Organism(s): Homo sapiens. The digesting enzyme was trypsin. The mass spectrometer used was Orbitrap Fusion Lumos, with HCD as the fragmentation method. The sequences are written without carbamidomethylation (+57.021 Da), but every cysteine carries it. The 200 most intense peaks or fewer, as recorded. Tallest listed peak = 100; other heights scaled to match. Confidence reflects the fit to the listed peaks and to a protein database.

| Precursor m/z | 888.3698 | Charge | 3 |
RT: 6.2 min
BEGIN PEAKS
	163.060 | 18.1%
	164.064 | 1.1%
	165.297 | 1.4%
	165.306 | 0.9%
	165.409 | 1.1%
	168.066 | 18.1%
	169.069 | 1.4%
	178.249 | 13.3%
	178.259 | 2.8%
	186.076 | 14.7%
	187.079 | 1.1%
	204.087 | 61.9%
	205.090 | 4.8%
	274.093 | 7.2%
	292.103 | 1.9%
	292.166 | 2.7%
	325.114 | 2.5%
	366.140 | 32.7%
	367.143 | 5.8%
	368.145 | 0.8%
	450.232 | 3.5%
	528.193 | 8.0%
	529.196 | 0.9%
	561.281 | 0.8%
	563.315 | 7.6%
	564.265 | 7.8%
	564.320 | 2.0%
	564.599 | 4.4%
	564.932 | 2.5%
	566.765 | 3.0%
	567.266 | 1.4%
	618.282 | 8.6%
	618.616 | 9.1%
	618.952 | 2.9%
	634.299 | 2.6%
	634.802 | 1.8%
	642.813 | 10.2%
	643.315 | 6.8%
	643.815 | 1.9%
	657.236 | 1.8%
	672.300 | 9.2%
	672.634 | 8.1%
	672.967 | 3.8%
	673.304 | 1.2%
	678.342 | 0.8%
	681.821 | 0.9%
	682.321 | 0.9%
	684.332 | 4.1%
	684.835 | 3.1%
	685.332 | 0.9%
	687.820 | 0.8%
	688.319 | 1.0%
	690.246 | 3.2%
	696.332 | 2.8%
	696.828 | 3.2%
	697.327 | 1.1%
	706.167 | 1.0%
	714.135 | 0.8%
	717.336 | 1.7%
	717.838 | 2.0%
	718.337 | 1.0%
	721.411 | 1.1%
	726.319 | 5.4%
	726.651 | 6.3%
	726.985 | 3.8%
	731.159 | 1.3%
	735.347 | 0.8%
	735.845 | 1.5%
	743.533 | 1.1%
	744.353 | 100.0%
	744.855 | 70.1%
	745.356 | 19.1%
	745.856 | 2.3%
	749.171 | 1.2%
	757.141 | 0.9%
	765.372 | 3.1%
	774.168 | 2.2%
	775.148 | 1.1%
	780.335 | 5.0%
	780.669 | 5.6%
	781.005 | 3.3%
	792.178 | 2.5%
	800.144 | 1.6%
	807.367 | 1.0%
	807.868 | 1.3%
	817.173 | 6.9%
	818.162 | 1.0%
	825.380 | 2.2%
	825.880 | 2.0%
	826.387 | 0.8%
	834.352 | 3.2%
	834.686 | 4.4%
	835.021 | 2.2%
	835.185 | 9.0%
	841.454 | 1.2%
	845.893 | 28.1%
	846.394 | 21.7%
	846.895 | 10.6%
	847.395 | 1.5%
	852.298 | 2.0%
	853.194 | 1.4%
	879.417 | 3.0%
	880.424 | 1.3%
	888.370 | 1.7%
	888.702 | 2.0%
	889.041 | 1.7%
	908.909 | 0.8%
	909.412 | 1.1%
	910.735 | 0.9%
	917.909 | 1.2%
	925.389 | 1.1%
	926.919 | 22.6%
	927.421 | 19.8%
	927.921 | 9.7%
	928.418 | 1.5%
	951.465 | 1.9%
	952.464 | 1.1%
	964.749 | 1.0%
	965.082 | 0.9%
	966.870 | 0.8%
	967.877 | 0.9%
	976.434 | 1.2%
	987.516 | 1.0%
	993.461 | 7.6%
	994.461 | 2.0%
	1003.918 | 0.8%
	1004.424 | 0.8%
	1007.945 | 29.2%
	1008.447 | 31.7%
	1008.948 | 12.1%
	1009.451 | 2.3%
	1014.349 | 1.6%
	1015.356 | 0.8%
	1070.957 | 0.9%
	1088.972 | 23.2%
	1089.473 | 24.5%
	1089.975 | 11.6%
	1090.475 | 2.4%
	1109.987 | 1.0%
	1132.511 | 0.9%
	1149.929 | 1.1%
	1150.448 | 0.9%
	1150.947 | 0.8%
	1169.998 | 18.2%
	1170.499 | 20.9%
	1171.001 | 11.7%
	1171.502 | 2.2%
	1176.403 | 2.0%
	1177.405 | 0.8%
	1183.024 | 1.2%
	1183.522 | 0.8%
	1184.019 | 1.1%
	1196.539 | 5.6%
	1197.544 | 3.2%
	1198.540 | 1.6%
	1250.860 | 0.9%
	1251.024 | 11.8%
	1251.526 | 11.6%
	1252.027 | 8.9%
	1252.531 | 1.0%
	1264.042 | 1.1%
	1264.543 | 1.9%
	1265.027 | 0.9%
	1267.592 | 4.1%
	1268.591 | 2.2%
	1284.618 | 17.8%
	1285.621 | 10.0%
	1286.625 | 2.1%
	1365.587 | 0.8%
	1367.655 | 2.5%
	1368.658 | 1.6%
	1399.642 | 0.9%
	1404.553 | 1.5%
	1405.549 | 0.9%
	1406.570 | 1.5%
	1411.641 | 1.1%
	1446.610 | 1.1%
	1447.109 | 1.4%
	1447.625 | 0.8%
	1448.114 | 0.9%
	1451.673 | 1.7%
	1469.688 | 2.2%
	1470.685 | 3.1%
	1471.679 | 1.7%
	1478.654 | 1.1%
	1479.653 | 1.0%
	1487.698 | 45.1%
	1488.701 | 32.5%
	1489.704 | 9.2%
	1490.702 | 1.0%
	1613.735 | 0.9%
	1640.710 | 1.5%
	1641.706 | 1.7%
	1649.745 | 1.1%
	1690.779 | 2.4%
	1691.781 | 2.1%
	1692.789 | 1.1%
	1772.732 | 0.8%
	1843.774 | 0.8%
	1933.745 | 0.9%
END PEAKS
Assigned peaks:
* 450.232 = y4
* 563.315 = y5
* 765.372 = y7
* 879.417 = y8
* 993.461 = y9
* 292.166 = b2
* 976.434 = y9-NH3
* 168.066 = HexNAc-2H2O oxonium
* 186.076 = HexNAc-H2O oxonium
* 204.087 = HexNAc oxonium
* 366.140 = HexHexNAc oxonium
* 528.193 = Hex2HexNAc oxonium
* 564.265 = Y2+++
* 618.282 = Y3+++
* 642.813 = Y0++
* 672.300 = Y4+++
* 726.319 = Y5+++
* 744.353 = Y1++
* 845.893 = Y2++
* 926.919 = Y3++
* 1007.945 = Y4++
* 1088.972 = Y5++
* 1284.618 = Y0
* 1487.698 = Y1
* 1690.779 = Y2
* 888.370 = p+++
* 169.069 = HexNAc-2H2O oxonium M+1
* 187.079 = HexNAc-H2O oxonium M+1
* 205.090 = HexNAc oxonium M+1
* 367.143 = HexHexNAc oxonium M+1
* 368.145 = HexHexNAc oxonium M+2
* 529.196 = Hex2HexNAc oxonium M+1
* 564.320 = y5 M+1
* 564.599 = Y2+++ M+1
* 564.932 = Y2+++ M+2
* 618.616 = Y3+++ M+1
* 618.952 = Y3+++ M+2
* 643.315 = Y0++ M+1
* 643.815 = Y0++ M+2
* 672.634 = Y4+++ M+1
* 672.967 = Y4+++ M+2
* 673.304 = Y4+++ M+3
* 726.651 = Y5+++ M+1
* 726.985 = Y5+++ M+2
* 744.855 = Y1++ M+1
* 745.356 = Y1++ M+2
* 745.856 = Y1++ M+3
* 846.394 = Y2++ M+1
* 846.895 = Y2++ M+2
* 847.395 = Y2++ M+3
* 880.424 = y8 M+1
* 888.702 = p+++ M+1
* 889.041 = p+++ M+2
* 927.421 = Y3++ M+1
* 927.921 = Y3++ M+2
* 928.418 = Y3++ M+3
* 994.461 = y9 M+1
* 1008.447 = Y4++ M+1
* 1008.948 = Y4++ M+2
* 1009.451 = Y4++ M+3
* 1089.473 = Y5++ M+1
* 1089.975 = Y5++ M+2
* 1090.475 = Y5++ M+3
* 1285.621 = Y0 M+1
* 1286.625 = Y0 M+2
* 1488.701 = Y1 M+1
* 1489.704 = Y1 M+2
* 1490.702 = Y1 M+3
* 1691.781 = Y2 M+1
* 1692.789 = Y2 M+2
Assignment: YKNNSDISSTR plus an N-glycan near 1378 Da; its composition is open
Assignment confidence: strong
Precursor neutral mass: 2662.088 Da